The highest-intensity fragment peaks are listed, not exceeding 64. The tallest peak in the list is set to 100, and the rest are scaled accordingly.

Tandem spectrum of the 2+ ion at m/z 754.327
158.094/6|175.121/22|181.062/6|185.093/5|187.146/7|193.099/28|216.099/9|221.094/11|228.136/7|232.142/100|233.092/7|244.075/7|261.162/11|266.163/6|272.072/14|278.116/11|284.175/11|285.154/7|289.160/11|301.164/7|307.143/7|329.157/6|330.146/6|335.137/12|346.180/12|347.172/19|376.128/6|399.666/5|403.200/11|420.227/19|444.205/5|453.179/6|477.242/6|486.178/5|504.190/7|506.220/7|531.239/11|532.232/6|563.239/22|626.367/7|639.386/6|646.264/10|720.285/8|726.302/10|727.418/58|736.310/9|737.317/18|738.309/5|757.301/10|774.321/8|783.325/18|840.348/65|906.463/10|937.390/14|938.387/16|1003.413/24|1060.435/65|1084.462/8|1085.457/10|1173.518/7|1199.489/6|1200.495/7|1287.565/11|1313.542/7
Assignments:
y1-NH3: 158.094
y1: 175.121
a2: 193.099
b2: 221.094
GGL internal: 228.136
y2: 232.142
b3: 278.116
a4: 307.143
b4: 335.137
y5: 506.220
y6: 563.239
y7: 726.302
y8: 783.325
y9: 840.348
y10: 1003.413
y11: 1060.435
y12: 1173.518
y14: 1287.565
Top candidate: GYGGLGYGGYGGGC(+57.02)GR, high, 99%
Elemental formula: C64H90N20O21S | Neutral mass: 1506.639 Da | Specificity: one end was not made by the enzyme | Residues the ladder does not order: G1-Y2, G12-C14

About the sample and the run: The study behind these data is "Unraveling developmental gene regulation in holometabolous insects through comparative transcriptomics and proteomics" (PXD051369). The sample is from Bombyx mori. The sample: material: whole animal; time: egg, freshly laid (white); stage: egg. The protein sample was treated with trypsin for digestion. Which instrument and fragmentation? Orbitrap Exploris 480 and HCD.